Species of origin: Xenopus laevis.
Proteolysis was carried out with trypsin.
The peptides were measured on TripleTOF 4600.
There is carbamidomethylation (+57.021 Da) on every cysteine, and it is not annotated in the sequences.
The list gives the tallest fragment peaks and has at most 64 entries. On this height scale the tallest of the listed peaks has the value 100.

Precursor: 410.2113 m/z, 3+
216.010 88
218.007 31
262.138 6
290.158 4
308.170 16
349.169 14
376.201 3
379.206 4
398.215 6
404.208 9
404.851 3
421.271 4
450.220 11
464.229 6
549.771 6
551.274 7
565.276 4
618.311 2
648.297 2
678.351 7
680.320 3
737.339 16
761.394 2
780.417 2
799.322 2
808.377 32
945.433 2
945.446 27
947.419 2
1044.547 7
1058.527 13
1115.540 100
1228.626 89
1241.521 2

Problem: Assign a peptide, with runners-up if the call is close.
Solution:
* LGIHAGETTSDK: 99%

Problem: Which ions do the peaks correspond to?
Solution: 1115.540 y11, 1228.626 prec, 808.377 y8, 737.339 y7, 349.169 y3, 1058.527 y10, 450.220 y4, 404.208 prec-H2O³⁺, 678.351 b7, 551.274 y5, 549.771 y11-NH3²⁺, 262.138 y2, 680.320 y6, 761.394 b8-H2O, 945.433 y9

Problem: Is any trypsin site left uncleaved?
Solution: There are none.

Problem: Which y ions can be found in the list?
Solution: y2, y3, y4, y5, y6, y7, y8, y9, y10 and y11.